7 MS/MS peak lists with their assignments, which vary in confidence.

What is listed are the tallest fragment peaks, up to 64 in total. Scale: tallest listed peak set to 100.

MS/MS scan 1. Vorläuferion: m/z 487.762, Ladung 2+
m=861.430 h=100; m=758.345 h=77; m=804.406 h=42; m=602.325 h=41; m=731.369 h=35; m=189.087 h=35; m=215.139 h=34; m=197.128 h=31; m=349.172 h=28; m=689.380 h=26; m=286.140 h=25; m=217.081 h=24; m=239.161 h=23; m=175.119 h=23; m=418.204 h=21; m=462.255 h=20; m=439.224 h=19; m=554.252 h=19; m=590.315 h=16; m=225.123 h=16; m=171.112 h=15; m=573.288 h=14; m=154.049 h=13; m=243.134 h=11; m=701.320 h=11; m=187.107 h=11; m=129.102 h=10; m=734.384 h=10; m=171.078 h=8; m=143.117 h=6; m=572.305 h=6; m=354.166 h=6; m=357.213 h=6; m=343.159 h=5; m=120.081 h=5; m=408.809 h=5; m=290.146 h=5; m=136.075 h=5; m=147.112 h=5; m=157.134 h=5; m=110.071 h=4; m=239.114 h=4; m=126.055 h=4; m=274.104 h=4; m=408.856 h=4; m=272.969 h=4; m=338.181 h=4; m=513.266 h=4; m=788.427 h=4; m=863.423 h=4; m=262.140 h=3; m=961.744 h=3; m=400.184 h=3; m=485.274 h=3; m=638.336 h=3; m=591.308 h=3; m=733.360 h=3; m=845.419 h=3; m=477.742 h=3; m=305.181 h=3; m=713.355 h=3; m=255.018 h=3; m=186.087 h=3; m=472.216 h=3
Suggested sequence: LGDVQISDK 99%
Bonds covered: 8 of 8
Labelled peaks:
m=861.430 h=100 y8; m=758.345 h=77 ?; m=804.406 h=42 y7; m=602.325 h=41 ?; m=731.369 h=35 ?; m=189.087 h=35 ?; m=215.139 h=34 ?; m=197.128 h=31 ?; m=349.172 h=28 y3; m=689.380 h=26 y6; m=286.140 h=25 b3; m=217.081 h=24 ?; m=239.161 h=23 ?; m=175.119 h=23 ?; m=418.204 h=21 ?; m=462.255 h=20 y4; m=439.224 h=19 ?; m=554.252 h=19 ?; m=590.315 h=16 y5; m=225.123 h=16 ?; m=171.112 h=15 b2; m=573.288 h=14 y5-NH3; m=154.049 h=13 ?; m=243.134 h=11 ?; m=701.320 h=11 ?; m=187.107 h=11 ?; m=129.102 h=10 y1-H2O; m=734.384 h=10 ?; m=171.078 h=8 ?; m=143.117 h=6 a2; m=572.305 h=6 y5-H2O; m=354.166 h=6 ?; m=357.213 h=6 ?; m=343.159 h=5 DVQ internal; m=120.081 h=5 ?; m=408.809 h=5 ?; m=290.146 h=5 ?; m=136.075 h=5 ?; m=147.112 h=5 y1; m=157.134 h=5 ?; m=110.071 h=4 ?; m=239.114 h=4 ?; m=126.055 h=4 ?; m=274.104 h=4 ?; m=408.856 h=4 ?; m=272.969 h=4 ?; m=338.181 h=4 ?; m=513.266 h=4 b5; m=788.427 h=4 ?; m=863.423 h=4 ?; m=262.140 h=3 y2; m=961.744 h=3 ?; m=400.184 h=3 GDVQ internal; m=485.274 h=3 a5; m=638.336 h=3 ?; m=591.308 h=3 ?; m=733.360 h=3 ?; m=845.419 h=3 ?; m=477.742 h=3 ?; m=305.181 h=3 ?; m=713.355 h=3 ?; m=255.018 h=3 ?; m=186.087 h=3 ?; m=472.216 h=3 ?

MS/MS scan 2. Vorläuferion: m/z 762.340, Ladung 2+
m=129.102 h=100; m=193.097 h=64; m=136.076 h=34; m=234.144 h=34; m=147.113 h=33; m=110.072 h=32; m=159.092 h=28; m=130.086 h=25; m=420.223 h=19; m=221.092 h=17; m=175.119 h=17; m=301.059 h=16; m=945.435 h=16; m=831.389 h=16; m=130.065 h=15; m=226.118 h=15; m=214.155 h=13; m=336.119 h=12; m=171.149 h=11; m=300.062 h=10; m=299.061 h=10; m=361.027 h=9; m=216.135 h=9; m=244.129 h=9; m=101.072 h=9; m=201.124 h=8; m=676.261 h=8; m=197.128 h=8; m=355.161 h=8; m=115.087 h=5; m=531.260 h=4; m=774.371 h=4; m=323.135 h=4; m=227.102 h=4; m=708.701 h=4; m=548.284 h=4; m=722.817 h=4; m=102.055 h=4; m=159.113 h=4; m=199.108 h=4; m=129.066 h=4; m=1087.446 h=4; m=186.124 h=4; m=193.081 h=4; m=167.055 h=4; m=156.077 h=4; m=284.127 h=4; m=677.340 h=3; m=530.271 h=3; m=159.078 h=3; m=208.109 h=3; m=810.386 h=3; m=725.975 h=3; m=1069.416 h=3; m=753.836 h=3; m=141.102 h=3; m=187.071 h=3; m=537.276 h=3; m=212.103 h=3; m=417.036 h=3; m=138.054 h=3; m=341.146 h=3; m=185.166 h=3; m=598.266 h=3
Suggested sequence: GYDDKNGPEQWSK 99%
Bonds covered: 10 of 12
Labelled peaks:
m=129.102 h=100 y1-H2O; m=193.097 h=64 a2; m=136.076 h=34 imm Y; m=234.144 h=34 y2; m=147.113 h=33 y1; m=110.072 h=32 ?; m=159.092 h=28 imm W; m=130.086 h=25 y1-NH3; m=420.223 h=19 y3; m=221.092 h=17 b2; m=175.119 h=17 ?; m=301.059 h=16 ?; m=945.435 h=16 y8; m=831.389 h=16 y7; m=130.065 h=15 ?; m=226.118 h=15 ?; m=214.155 h=13 ?; m=336.119 h=12 b3; m=171.149 h=11 ?; m=300.062 h=10 ?; m=299.061 h=10 ?; m=361.027 h=9 ?; m=216.135 h=9 y2-H2O; m=244.129 h=9 DK internal; m=101.072 h=9 imm Q; m=201.124 h=8 ?; m=676.261 h=8 b6-NH3; m=197.128 h=8 ?; m=355.161 h=8 PEQ internal; m=115.087 h=5 ?; m=531.260 h=4 y4-NH3; m=774.371 h=4 y6; m=323.135 h=4 ?; m=227.102 h=4 PE internal; m=708.701 h=4 ?; m=548.284 h=4 y4; m=722.817 h=4 ?; m=102.055 h=4 imm E; m=159.113 h=4 ?; m=199.108 h=4 PE-CO internal; m=129.066 h=4 ?; m=1087.446 h=4 b10-NH3; m=186.124 h=4 ?; m=193.081 h=4 ?; m=167.055 h=4 ?; m=156.077 h=4 ?; m=284.127 h=4 ?; m=677.340 h=3 ?; m=530.271 h=3 y4-H2O; m=159.078 h=3 ?; m=208.109 h=3 ?; m=810.386 h=3 ?; m=725.975 h=3 ?; m=1069.416 h=3 ?; m=753.836 h=3 p-NH3^2; m=141.102 h=3 ?; m=187.071 h=3 ?; m=537.276 h=3 y9^2; m=212.103 h=3 ?; m=417.036 h=3 ?; m=138.054 h=3 ?; m=341.146 h=3 ?; m=185.166 h=3 ?; m=598.266 h=3 ?

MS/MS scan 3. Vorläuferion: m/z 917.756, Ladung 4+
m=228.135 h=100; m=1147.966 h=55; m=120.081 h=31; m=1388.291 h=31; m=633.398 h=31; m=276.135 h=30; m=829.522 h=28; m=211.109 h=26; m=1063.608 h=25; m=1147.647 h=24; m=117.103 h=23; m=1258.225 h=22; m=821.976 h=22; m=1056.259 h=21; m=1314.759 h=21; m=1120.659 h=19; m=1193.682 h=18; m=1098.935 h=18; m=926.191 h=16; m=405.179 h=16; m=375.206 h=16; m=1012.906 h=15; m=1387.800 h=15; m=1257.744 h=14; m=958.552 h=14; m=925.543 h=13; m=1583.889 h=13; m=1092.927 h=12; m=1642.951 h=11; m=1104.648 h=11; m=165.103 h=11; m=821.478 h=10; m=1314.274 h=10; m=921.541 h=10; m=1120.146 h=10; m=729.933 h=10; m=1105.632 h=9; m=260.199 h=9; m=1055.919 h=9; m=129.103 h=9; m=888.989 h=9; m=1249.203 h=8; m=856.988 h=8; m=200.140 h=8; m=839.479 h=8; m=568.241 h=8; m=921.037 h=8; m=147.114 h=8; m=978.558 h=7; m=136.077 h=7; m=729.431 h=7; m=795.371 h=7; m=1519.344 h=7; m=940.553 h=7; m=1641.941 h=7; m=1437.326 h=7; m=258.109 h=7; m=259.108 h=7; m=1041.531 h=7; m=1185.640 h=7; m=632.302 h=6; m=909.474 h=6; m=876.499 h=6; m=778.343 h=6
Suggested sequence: VQFQEYVFLQFLGLDKAPSPQKFQPVPYILK 99%
Bonds covered: 20 of 30
Labelled peaks:
m=228.135 h=100 b2; m=1147.966 h=55 ?; m=120.081 h=31 imm F; m=1388.291 h=31 y24^2 13C; m=633.398 h=31 y5; m=276.135 h=30 QF internal; m=829.522 h=28 y7; m=211.109 h=26 b2-NH3; m=1063.608 h=25 y19^2; m=1147.647 h=24 y29^3; m=117.103 h=23 ?; m=1258.225 h=22 ?; m=821.976 h=22 ?; m=1056.259 h=21 y27^3 13C; m=1314.759 h=21 ?; m=1120.659 h=19 ?; m=1193.682 h=18 y21^2; m=1098.935 h=18 ?; m=926.191 h=16 ?; m=405.179 h=16 FQE internal; m=375.206 h=16 b3; m=1012.906 h=15 y26^3; m=1387.800 h=15 y24^2; m=1257.744 h=14 ?; m=958.552 h=14 y25^3; m=925.543 h=13 ?; m=1583.889 h=13 ?; m=1092.927 h=12 ?; m=1642.951 h=11 y14 13C; m=1104.648 h=11 y9; m=165.103 h=11 ?; m=821.478 h=10 y14^2; m=1314.274 h=10 y23^2; m=921.541 h=10 y16^2 13C; m=1120.146 h=10 y20^2; m=729.933 h=10 y12^2 13C; m=1105.632 h=9 ?; m=260.199 h=9 y2; m=1055.919 h=9 y27^3; m=129.103 h=9 y1-H2O; m=888.989 h=9 ?; m=1249.203 h=8 y22-NH3^2; m=856.988 h=8 y15^2; m=200.140 h=8 a2; m=839.479 h=8 ?; m=568.241 h=8 FQEY internal; m=921.037 h=8 y16^2; m=147.114 h=8 y1; m=978.558 h=7 y17^2; m=136.077 h=7 imm Y; m=729.431 h=7 y12^2; m=795.371 h=7 b6; m=1519.344 h=7 ?; m=940.553 h=7 y8-NH3; m=1641.941 h=7 y14; m=1437.326 h=7 y25^2; m=258.109 h=7 QE internal; m=259.108 h=7 ?; m=1041.531 h=7 ?; m=1185.640 h=7 ?; m=632.302 h=6 b5; m=909.474 h=6 ?; m=876.499 h=6 y23^3; m=778.343 h=6 b6-NH3

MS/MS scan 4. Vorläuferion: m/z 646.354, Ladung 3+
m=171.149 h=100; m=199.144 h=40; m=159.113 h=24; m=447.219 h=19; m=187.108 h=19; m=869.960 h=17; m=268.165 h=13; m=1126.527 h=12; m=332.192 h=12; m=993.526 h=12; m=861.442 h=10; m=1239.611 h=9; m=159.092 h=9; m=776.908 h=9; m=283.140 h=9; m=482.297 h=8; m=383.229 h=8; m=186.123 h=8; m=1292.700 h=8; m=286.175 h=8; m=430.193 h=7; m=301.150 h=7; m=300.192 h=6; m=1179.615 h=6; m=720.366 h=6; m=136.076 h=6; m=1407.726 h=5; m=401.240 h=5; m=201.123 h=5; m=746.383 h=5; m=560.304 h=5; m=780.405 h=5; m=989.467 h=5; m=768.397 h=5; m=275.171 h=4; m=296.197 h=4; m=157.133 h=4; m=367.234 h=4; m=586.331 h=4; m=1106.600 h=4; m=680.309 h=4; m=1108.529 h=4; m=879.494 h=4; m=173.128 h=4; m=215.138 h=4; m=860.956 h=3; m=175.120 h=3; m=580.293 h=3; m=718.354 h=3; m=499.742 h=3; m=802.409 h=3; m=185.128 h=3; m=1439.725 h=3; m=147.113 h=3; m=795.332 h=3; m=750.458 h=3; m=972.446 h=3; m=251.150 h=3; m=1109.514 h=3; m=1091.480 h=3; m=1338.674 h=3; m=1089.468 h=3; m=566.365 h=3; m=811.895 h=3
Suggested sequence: VVSVLTVLHQDWLNGKE 99%
Bonds covered: 11 of 16
Labelled peaks:
m=171.149 h=100 a2; m=199.144 h=40 b2; m=159.113 h=24 VS-CO internal; m=447.219 h=19 y4; m=187.108 h=19 VS internal; m=869.960 h=17 y15^2; m=268.165 h=13 b3-H2O; m=1126.527 h=12 y9; m=332.192 h=12 ?; m=993.526 h=12 ?; m=861.442 h=10 y15-NH3^2; m=1239.611 h=9 y10; m=159.092 h=9 imm W; m=776.908 h=9 y13^2; m=283.140 h=9 ?; m=482.297 h=8 ?; m=383.229 h=8 ?; m=186.123 h=8 GK internal; m=1292.700 h=8 ?; m=286.175 h=8 b3; m=430.193 h=7 y4-NH3; m=301.150 h=7 ?; m=300.192 h=6 SVL internal; m=1179.615 h=6 ?; m=720.366 h=6 y12^2; m=136.076 h=6 ?; m=1407.726 h=5 ?; m=401.240 h=5 SVLT internal; m=201.123 h=5 TV internal; m=746.383 h=5 y6; m=560.304 h=5 y5; m=780.405 h=5 ?; m=989.467 h=5 y8; m=768.397 h=5 y13-NH3^2; m=275.171 h=4 ?; m=296.197 h=4 ?; m=157.133 h=4 ?; m=367.234 h=4 b4-H2O; m=586.331 h=4 ?; m=1106.600 h=4 ?; m=680.309 h=4 ?; m=1108.529 h=4 ?; m=879.494 h=4 ?; m=173.128 h=4 TV-CO internal; m=215.138 h=4 LT internal; m=860.956 h=3 y15-H2O^2; m=175.120 h=3 ?; m=580.293 h=3 ?; m=718.354 h=3 ?; m=499.742 h=3 ?; m=802.409 h=3 ?; m=185.128 h=3 ?; m=1439.725 h=3 y12; m=147.113 h=3 ?; m=795.332 h=3 ?; m=750.458 h=3 ?; m=972.446 h=3 y8-NH3; m=251.150 h=3 LH internal; m=1109.514 h=3 ?; m=1091.480 h=3 ?; m=1338.674 h=3 y11; m=1089.468 h=3 ?; m=566.365 h=3 ?; m=811.895 h=3 ?

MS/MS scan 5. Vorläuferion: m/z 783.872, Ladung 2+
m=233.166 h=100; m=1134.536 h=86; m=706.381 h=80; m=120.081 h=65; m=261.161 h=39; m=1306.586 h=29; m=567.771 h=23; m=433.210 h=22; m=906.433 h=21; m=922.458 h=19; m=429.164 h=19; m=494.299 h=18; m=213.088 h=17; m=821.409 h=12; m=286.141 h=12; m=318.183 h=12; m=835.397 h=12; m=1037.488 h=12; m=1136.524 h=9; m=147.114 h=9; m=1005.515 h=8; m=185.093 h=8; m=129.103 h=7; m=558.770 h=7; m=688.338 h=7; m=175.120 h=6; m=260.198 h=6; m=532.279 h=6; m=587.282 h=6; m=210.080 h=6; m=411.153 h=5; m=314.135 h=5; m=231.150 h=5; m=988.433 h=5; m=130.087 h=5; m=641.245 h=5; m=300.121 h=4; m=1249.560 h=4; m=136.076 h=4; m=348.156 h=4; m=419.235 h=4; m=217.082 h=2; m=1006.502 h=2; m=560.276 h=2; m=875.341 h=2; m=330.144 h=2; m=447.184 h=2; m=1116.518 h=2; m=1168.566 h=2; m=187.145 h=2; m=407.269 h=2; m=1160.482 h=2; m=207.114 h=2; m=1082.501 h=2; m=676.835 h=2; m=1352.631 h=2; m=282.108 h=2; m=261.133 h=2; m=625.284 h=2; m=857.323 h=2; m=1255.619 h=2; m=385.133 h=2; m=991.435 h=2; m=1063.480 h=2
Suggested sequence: FLGDPDTDPDSFLK 99%
Bonds covered: 11 of 13
Labelled peaks:
m=233.166 h=100 a2; m=1134.536 h=86 y10; m=706.381 h=80 y6; m=120.081 h=65 imm F; m=261.161 h=39 b2; m=1306.586 h=29 y12; m=567.771 h=23 y10^2; m=433.210 h=22 b4; m=906.433 h=21 ?; m=922.458 h=19 y8; m=429.164 h=19 DPDT internal; m=494.299 h=18 y4; m=213.088 h=17 DP internal; m=821.409 h=12 y7; m=286.141 h=12 LGD internal; m=318.183 h=12 b3; m=835.397 h=12 ?; m=1037.488 h=12 y9; m=1136.524 h=9 ?; m=147.114 h=9 y1; m=1005.515 h=8 ?; m=185.093 h=8 DP-CO internal; m=129.103 h=7 y1-H2O; m=558.770 h=7 y10-H2O^2; m=688.338 h=7 ?; m=175.120 h=6 ?; m=260.198 h=6 y2; m=532.279 h=6 ?; m=587.282 h=6 ?; m=210.080 h=6 ?; m=411.153 h=5 ?; m=314.135 h=5 PDT internal; m=231.150 h=5 ?; m=988.433 h=5 ?; m=130.087 h=5 y1-NH3; m=641.245 h=5 PDTDPD internal; m=300.121 h=4 PDS internal; m=1249.560 h=4 y11; m=136.076 h=4 ?; m=348.156 h=4 ?; m=419.235 h=4 ?; m=217.082 h=2 DT internal; m=1006.502 h=2 ?; m=560.276 h=2 PDSFL internal; m=875.341 h=2 ?; m=330.144 h=2 ?; m=447.184 h=2 ?; m=1116.518 h=2 y10-H2O; m=1168.566 h=2 ?; m=187.145 h=2 ?; m=407.269 h=2 y3; m=1160.482 h=2 b11; m=207.114 h=2 ?; m=1082.501 h=2 ?; m=676.835 h=2 ?; m=1352.631 h=2 ?; m=282.108 h=2 PDS-H2O internal; m=261.133 h=2 ?; m=625.284 h=2 y11^2; m=857.323 h=2 ?; m=1255.619 h=2 ?; m=385.133 h=2 ?; m=991.435 h=2 ?; m=1063.480 h=2 ?

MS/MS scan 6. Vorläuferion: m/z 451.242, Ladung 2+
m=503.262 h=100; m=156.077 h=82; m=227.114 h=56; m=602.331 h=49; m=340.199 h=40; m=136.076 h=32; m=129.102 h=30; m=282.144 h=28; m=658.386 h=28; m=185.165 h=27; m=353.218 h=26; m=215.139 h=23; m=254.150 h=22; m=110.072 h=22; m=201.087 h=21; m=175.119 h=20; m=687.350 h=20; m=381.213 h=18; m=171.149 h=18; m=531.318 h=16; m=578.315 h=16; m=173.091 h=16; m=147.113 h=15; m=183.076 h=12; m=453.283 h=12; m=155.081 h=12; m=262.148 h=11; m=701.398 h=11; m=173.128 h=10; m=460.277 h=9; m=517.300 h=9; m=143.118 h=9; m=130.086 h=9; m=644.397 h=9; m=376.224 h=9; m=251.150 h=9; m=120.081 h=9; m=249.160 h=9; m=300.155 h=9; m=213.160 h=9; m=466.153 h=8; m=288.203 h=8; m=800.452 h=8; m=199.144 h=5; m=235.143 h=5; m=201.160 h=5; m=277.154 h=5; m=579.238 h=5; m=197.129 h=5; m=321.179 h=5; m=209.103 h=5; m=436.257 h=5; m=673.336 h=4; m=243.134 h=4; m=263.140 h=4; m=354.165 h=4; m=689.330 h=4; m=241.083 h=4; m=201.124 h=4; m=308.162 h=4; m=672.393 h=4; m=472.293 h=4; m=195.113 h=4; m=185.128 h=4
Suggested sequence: EAVVYLAH 99%
Bonds covered: 6 of 7
Labelled peaks:
m=503.262 h=100 y4; m=156.077 h=82 y1; m=227.114 h=56 y2; m=602.331 h=49 y5; m=340.199 h=40 y3; m=136.076 h=32 imm Y; m=129.102 h=30 ?; m=282.144 h=28 b3-H2O; m=658.386 h=28 ?; m=185.165 h=27 ?; m=353.218 h=26 ?; m=215.139 h=23 ?; m=254.150 h=22 ?; m=110.072 h=22 imm H; m=201.087 h=21 b2; m=175.119 h=20 ?; m=687.350 h=20 ?; m=381.213 h=18 b4-H2O; m=171.149 h=18 VV-CO internal; m=531.318 h=16 ?; m=578.315 h=16 ?; m=173.091 h=16 a2; m=147.113 h=15 ?; m=183.076 h=12 b2-H2O; m=453.283 h=12 ?; m=155.081 h=12 ?; m=262.148 h=11 ?; m=701.398 h=11 y6; m=173.128 h=10 ?; m=460.277 h=9 ?; m=517.300 h=9 ?; m=143.118 h=9 ?; m=130.086 h=9 ?; m=644.397 h=9 ?; m=376.224 h=9 VYL internal; m=251.150 h=9 ?; m=120.081 h=9 ?; m=249.160 h=9 YL-CO internal; m=300.155 h=9 b3; m=213.160 h=9 ?; m=466.153 h=8 ?; m=288.203 h=8 ?; m=800.452 h=8 ?; m=199.144 h=5 VV internal; m=235.143 h=5 VY-CO internal; m=201.160 h=5 ?; m=277.154 h=5 YL internal; m=579.238 h=5 ?; m=197.129 h=5 ?; m=321.179 h=5 ?; m=209.103 h=5 y2-H2O; m=436.257 h=5 ?; m=673.336 h=4 ?; m=243.134 h=4 ?; m=263.140 h=4 VY internal; m=354.165 h=4 ?; m=689.330 h=4 ?; m=241.083 h=4 ?; m=201.124 h=4 ?; m=308.162 h=4 ?; m=672.393 h=4 ?; m=472.293 h=4 ?; m=195.113 h=4 ?; m=185.128 h=4 LA internal

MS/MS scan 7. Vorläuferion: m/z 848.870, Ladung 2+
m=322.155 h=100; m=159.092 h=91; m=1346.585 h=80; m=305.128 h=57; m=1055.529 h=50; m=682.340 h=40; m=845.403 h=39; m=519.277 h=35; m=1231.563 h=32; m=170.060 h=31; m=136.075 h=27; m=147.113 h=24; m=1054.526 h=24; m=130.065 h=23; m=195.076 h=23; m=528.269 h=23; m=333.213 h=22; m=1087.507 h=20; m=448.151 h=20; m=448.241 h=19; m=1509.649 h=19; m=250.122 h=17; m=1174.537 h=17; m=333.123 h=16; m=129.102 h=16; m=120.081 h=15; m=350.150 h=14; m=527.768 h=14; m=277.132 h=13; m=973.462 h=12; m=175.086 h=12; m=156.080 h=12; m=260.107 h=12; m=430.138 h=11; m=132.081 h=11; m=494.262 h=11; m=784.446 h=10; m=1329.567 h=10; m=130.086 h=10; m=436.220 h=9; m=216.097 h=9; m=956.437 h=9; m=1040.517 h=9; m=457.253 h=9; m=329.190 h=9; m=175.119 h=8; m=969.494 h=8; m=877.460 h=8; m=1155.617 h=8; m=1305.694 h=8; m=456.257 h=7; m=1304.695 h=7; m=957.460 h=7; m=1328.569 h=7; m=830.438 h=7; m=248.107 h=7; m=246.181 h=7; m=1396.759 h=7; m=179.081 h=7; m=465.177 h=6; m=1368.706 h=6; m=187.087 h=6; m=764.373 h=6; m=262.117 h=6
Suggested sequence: WYDGSN(+0.98)KYYADSVK 75% or WYDGSNKYYADSVK isolated at M+1 15%
A deamidated peptide is hard to tell from a heavier isotope of the unmodified one.
Labelled peaks, assuming the first:
m=322.155 h=100 a2; m=159.092 h=91 imm W; m=1346.585 h=80 ?; m=305.128 h=57 ?; m=1055.529 h=50 ?; m=682.340 h=40 y6; m=845.403 h=39 y7; m=519.277 h=35 y5; m=1231.563 h=32 ?; m=170.060 h=31 ?; m=136.075 h=27 imm Y; m=147.113 h=24 y1; m=1054.526 h=24 ?; m=130.065 h=23 ?; m=195.076 h=23 ?; m=528.269 h=23 ?; m=333.213 h=22 y3; m=1087.507 h=20 ?; m=448.151 h=20 ?; m=448.241 h=19 y4; m=1509.649 h=19 ?; m=250.122 h=17 ?; m=1174.537 h=17 ?; m=333.123 h=16 ?; m=129.102 h=16 y1-H2O; m=120.081 h=15 ?; m=350.150 h=14 b2; m=527.768 h=14 ?; m=277.132 h=13 ?; m=973.462 h=12 ?; m=175.086 h=12 ?; m=156.080 h=12 ?; m=260.107 h=12 ?; m=430.138 h=11 ?; m=132.081 h=11 ?; m=494.262 h=11 ?; m=784.446 h=10 ?; m=1329.567 h=10 ?; m=130.086 h=10 y1-NH3; m=436.220 h=9 ?; m=216.097 h=9 ?; m=956.437 h=9 ?; m=1040.517 h=9 ?; m=457.253 h=9 ?; m=329.190 h=9 ?; m=175.119 h=8 ?; m=969.494 h=8 ?; m=877.460 h=8 ?; m=1155.617 h=8 ?; m=1305.694 h=8 ?; m=456.257 h=7 ?; m=1304.695 h=7 ?; m=957.460 h=7 ?; m=1328.569 h=7 ?; m=830.438 h=7 ?; m=248.107 h=7 ?; m=246.181 h=7 y2; m=1396.759 h=7 ?; m=179.081 h=7 ?; m=465.177 h=6 b3; m=1368.706 h=6 ?; m=187.087 h=6 ?; m=764.373 h=6 ?; m=262.117 h=6 ?

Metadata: Organism: Homo sapiens. The spectra were recorded with HCD fragmentation.